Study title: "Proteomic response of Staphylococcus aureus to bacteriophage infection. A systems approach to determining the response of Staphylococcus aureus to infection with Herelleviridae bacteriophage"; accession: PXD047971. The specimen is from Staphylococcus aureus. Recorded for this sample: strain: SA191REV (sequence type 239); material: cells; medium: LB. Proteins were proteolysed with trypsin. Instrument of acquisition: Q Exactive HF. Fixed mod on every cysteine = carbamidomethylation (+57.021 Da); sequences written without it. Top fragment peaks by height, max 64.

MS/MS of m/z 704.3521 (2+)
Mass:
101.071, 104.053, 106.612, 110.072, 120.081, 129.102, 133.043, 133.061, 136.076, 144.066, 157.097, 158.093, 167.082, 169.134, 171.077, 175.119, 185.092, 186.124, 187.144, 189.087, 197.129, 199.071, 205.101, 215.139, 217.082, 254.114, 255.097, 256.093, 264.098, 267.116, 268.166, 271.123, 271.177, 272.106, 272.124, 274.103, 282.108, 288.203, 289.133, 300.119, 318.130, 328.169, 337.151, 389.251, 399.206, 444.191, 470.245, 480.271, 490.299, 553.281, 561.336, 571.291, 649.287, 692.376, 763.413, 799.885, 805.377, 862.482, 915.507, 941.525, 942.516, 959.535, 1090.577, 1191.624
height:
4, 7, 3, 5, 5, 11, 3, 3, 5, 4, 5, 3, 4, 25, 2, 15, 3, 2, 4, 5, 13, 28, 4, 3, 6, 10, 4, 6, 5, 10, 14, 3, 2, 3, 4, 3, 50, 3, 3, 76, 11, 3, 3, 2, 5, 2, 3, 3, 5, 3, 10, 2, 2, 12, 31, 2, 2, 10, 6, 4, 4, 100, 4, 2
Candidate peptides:
  DTTMPVAMATTLR (99%)
PTMs: none
Elemental formula: C58H102N16O20S2
Backbone bonds with an ion: 11 of 12
Species: Staphylococcus aureus
Identified fragments:
959.535: y9
300.119: b3-H2O
763.413: y7
199.071: b2-H2O
169.134: internal PV-CO
175.119: y1
268.166: internal PVA
197.129: internal PV
692.376: y6
318.130: b3
862.482: y8
561.336: y5
104.053: imm(M)
217.082: b2
490.299: y4
189.087: a2
399.206: internal MPVA
941.525: y9-H2O
1090.577: y10
942.516: y9-NH3
187.144: internal TL-CO
215.139: internal TL
470.245: internal PVAMA
328.169: internal MPV
288.203: y2
158.093: y1-NH3
480.271: y9^2+
389.251: y3
271.177: y2-NH3
571.291: internal PVAMAT
1191.624: y11